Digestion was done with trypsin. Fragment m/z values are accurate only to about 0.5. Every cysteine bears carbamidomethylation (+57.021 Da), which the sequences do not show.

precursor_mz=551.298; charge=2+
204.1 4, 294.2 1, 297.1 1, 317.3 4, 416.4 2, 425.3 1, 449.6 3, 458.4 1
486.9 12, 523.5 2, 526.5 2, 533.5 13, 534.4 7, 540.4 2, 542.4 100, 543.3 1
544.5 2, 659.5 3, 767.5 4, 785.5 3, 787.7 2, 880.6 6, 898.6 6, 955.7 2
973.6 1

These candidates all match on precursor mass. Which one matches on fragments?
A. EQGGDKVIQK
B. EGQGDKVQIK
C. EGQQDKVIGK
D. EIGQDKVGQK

Select C (EGQQDKVIGK).

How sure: 0.99
Peaks accounted for: y2 (204.1); y3 (317.3); y4 (416.4); b4-H2O (425.3); y9++ (486.9); y5-H2O (526.5); parent-H2O++ (542.4); y6 (659.5); b7-H2O (767.5); b7 (785.5); y7 (787.7); b8-H2O (880.6)